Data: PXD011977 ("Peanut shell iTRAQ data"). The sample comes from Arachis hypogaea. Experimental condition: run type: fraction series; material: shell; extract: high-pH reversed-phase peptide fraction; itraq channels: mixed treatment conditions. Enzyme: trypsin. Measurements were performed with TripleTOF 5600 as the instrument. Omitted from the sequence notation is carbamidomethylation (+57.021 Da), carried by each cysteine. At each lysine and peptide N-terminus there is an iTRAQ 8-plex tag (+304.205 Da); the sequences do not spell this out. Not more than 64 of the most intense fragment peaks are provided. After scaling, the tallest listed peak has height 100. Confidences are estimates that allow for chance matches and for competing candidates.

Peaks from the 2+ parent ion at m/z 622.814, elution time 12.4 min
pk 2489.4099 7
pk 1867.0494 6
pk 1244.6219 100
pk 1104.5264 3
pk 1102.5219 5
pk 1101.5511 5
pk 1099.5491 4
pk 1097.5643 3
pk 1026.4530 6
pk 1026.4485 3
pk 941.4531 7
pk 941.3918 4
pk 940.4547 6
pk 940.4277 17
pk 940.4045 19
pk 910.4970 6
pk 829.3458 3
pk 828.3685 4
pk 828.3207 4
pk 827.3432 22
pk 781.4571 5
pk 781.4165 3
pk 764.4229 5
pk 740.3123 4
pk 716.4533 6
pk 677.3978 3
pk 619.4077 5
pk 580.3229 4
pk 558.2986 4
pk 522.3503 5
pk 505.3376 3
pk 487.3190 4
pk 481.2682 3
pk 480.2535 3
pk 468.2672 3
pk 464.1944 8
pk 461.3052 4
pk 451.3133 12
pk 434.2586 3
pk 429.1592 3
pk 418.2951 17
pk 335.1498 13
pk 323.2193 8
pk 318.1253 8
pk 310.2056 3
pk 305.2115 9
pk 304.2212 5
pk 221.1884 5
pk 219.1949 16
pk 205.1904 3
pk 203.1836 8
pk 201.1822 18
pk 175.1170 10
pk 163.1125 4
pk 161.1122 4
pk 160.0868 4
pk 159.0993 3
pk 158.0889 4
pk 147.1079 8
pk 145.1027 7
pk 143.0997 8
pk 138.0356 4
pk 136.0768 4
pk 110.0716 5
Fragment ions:
175.12  y1
335.15  y2
464.19  y3
740.31  y5
827.34  y6
418.30  b1
505.34  b2
781.46  b4
910.50  b5
318.13  y2-NH3
487.32  b2-H2O
Suggested sequence: ISFEECR
Certainty: 0.99
PTMs: only the fixed ones
Molecular formula: C46[13C]7H85N14[15N]O17S
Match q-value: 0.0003